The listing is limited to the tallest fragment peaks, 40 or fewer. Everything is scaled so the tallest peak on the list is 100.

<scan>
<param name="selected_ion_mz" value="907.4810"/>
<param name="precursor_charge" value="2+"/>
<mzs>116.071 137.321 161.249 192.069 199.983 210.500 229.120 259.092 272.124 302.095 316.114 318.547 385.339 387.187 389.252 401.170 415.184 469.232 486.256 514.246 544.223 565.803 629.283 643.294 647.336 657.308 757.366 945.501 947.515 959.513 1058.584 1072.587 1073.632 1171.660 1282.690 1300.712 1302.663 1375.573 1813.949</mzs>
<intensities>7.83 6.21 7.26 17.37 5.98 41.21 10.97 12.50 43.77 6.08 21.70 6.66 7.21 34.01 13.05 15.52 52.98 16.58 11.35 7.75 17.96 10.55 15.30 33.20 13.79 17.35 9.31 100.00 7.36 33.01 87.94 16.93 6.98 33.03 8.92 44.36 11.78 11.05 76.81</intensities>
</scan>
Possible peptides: no reliable match
Measured neutral mass: 1812.947 Da

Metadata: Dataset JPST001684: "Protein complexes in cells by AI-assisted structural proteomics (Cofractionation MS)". Species sampled: Bacillus subtilis subsp. subtilis str. 168. Sample conditions: strain: 168. Protein digestion was performed with trypsin. Instrument = Q Exactive.